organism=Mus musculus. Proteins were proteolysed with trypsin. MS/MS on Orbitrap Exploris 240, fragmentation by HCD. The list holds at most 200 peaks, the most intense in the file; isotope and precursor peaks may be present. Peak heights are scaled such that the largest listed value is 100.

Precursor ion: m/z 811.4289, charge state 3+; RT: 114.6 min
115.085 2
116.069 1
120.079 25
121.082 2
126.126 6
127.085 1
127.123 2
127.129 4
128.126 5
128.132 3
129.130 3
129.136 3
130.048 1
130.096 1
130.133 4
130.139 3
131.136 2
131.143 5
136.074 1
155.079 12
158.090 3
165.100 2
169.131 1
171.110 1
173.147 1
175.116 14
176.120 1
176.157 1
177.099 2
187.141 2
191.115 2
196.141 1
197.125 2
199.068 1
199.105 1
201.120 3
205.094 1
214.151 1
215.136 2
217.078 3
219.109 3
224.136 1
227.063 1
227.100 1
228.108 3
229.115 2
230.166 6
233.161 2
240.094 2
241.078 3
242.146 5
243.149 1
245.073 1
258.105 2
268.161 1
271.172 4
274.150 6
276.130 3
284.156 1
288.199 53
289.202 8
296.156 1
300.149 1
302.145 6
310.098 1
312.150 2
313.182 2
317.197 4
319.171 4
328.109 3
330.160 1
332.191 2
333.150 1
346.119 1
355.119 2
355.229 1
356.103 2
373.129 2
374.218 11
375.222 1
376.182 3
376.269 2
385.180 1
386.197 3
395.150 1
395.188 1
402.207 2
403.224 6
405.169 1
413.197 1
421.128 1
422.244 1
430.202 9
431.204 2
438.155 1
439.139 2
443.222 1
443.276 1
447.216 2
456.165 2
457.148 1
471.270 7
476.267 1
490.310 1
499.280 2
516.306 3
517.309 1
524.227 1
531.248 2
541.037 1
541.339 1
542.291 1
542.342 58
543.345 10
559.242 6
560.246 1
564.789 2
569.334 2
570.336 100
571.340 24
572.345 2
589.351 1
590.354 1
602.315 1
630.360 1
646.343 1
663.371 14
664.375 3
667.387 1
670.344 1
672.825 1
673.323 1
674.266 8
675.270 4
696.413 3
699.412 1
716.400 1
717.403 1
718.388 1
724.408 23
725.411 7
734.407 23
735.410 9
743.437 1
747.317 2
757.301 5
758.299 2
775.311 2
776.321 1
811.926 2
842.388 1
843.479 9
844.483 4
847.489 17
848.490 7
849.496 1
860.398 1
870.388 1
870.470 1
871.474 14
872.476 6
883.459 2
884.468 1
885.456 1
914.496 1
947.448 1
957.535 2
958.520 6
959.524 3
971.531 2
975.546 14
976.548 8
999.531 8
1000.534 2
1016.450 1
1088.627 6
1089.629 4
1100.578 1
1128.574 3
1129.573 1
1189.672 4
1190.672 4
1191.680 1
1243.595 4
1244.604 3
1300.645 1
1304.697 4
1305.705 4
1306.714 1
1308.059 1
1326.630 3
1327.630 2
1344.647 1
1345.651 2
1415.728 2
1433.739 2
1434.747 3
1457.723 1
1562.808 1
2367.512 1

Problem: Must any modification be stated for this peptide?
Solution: Yes, this peptide carries a TMT 6/10/11-plex tag on the N-terminus.

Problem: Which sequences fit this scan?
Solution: (tmt)-SGPVPGFQEDTLQLAFIDLR (0.99)

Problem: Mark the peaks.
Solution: 120.079 imm. F | 121.082 imm. F 13C | 126.126 tag reporter | 127.085 internal GP-CO | 127.123 tag reporter | 127.129 tag reporter | 128.126 tag reporter | 128.132 tag reporter | 129.130 tag reporter | 129.136 tag reporter | 130.133 tag reporter | 130.139 tag reporter | 131.136 tag reporter | 131.143 tag reporter | 155.079 internal GP | 158.090 y1-NH3 | 169.131 internal PV-CO | 175.116 y1 | 176.120 y1 13C | 177.099 internal GF-CO | 187.141 internal TL-CO | 191.115 internal AF-CO | 197.125 internal PV | 199.068 internal DT-H2O | 201.120 internal ID-CO | 205.094 internal GF | 214.151 internal LQ-CO | 215.136 internal TL | 217.078 internal DT | 219.109 internal AF | 227.063 internal ED-H2O | 229.115 internal ID | 230.166 tag ion | 240.094 internal QE-H2O | 242.146 internal LQ | 243.149 internal LQ 13C | 245.073 internal ED | 258.105 internal QE | 271.172 y2-NH3 | 276.130 internal FQ | 288.199 y2 | 289.202 y2 13C | 302.145 internal PGF | 312.150 internal DTL-H2O | 313.182 internal QLA | 317.197 b1 | 328.109 internal EDT-H2O | 330.160 internal DTL | 332.191 y5(2+) | 333.150 internal GFQ | 346.119 internal EDT | 355.119 internal QED-H2O | 355.229 internal LQL | 373.129 internal QED | 374.218 b2 | 375.222 b2 13C | 376.182 internal FID | 386.197 y3-NH3 | 403.224 y3 | 405.169 internal FQE | 430.202 internal PGFQ | 431.204 internal PGFQ 13C | 443.276 a3 | 447.216 internal AFID | 471.270 b3 | 499.280 y4-NH3 | 516.306 y4 | 517.309 y4 13C | 542.342 a4 | 543.345 a4 13C | 559.242 internal PGFQE | 560.246 internal PGFQE 13C | 570.336 b4 | 571.340 b4 13C | 572.345 b4 13C2 | 646.343 y5-NH3 | 663.371 y5 | 664.375 y5 13C | 667.387 b5 | 674.266 internal PGFQED | 675.270 internal PGFQED 13C | 696.413 a6 | 716.400 y6-H2O | 717.403 y6-H2O 13C | 724.408 b6 | 725.411 b6 13C | 734.407 y6 | 735.410 y6 13C | 843.479 a7 | 844.483 a7 13C | 847.489 y7 | 848.490 y7 13C | 849.496 y7 13C2 | 871.474 b7 | 872.476 b7 13C | 957.535 y8-H2O | 958.520 y8-NH3 | 959.524 y8-NH3 13C | 971.531 a8 | 975.546 y8 | 976.548 y8 13C | 999.531 b8 | 1000.534 b8 13C | 1088.627 y9 | 1089.629 y9 13C | 1100.578 a9 | 1128.574 b9 | 1129.573 b9 13C | 1189.672 y10 | 1190.672 y10 13C | 1191.680 y10 13C2 | 1243.595 b10 | 1244.604 b10 13C | 1304.697 y11 | 1305.705 y11 13C | 1306.714 y11 13C2 | 1326.630 b11-H2O | 1327.630 b11-H2O 13C | 1344.647 b11 | 1415.728 y12-H2O | 1433.739 y12 | 1434.747 y12 13C | 1457.723 b12

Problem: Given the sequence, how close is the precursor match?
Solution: Calculation gives m/z 811.4389, hence an error of -12.4 ppm.

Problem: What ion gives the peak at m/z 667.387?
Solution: m/z 667.387 represents b5, namely the first 5 residues (SGPVP), charge 1+.

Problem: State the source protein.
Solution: Exocyst complex component 6B (Exoc6b, A6H5Z3), residues 711 to 730.